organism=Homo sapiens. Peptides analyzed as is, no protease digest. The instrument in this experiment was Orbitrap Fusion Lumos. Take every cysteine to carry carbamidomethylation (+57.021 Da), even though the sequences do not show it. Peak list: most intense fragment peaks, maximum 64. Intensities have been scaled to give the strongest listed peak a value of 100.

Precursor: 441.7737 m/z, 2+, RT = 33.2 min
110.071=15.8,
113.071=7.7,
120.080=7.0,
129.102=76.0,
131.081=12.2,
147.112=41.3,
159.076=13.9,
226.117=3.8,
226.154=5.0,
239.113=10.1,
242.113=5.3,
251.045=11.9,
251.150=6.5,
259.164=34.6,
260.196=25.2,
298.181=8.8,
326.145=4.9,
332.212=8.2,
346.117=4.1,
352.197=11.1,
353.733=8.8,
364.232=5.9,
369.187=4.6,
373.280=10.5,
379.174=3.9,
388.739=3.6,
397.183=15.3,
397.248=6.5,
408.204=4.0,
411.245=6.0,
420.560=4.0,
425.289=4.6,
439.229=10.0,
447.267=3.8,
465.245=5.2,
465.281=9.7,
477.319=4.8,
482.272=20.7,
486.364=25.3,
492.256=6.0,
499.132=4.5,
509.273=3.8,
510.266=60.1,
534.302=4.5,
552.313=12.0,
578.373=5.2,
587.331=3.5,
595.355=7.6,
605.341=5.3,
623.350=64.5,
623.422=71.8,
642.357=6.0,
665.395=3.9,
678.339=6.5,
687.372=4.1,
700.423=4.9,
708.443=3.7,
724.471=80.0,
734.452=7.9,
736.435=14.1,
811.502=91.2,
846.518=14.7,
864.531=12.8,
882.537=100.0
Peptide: ASTHLILK (confidence 0.99)
Modified residues: none; Calculated mass: 881.5335 Da; Intensity explained: 80%; Backbone bonds with an ion: 7 of 7; Protein match: DNA topoisomerase 2-binding protein 1 (TOPBP1, Q92547); Protein positions: 691-698; Organism: Homo sapiens; Stretches of unproven order: none
Fragment ions:
147.112  y1
260.196  y2
373.280  y3
486.364  y4
623.422  y5
724.471  y6
811.502  y7
159.076  b2
397.183  b4
510.266  b5
623.350  b6
736.435  b7
129.102  y1-H2O
353.733  y6-H2O++
397.248  y7-H2O++
242.113  b3-H2O
379.174  b4-H2O
492.256  b5-H2O
605.341  b6-H2O
131.081  a2
369.187  a4
482.272  a5
595.355  a6
708.443  a7
882.537  p
239.113  internal TH
251.150  internal HL
326.145  internal STH
352.197  internal THL
364.232  internal HLI
439.229  internal STHL
465.281  internal THLI
477.319  internal HLIL
110.071  imm. H